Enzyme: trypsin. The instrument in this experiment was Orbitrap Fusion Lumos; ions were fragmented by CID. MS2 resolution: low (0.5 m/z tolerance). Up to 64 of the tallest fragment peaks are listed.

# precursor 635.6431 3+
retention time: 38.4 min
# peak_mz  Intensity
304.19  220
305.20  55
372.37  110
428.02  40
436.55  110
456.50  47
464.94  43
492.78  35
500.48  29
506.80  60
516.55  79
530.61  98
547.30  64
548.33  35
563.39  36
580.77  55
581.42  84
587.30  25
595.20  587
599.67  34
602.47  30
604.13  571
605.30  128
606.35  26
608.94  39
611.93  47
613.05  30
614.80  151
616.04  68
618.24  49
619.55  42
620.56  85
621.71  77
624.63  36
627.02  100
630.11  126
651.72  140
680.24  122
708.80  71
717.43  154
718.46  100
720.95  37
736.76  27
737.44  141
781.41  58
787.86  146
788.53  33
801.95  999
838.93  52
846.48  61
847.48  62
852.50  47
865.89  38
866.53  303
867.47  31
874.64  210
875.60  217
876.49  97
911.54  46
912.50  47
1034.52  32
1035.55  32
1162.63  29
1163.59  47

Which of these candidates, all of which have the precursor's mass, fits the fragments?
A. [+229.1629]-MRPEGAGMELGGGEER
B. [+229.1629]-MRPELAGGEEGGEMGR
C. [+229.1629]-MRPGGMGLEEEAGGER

A

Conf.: almost certain
Marked peaks: 304.19 [y2]; 372.37 [b4^2]; 436.55 [b6^2]; 530.61 [b8^2]; 547.30 [y5]; 587.30 [y6-NH3]; 595.20 [b9^2]; 604.13 [y6]; 605.30 [y6 M+1]; 630.11 [parent-H2O^3]; 651.72 [b10^2]; 680.24 [b11^2]; 717.43 [y7]; 846.48 [y8]; 911.54 [b7-NH3]; 1034.52 [y10]; 1162.63 [y12]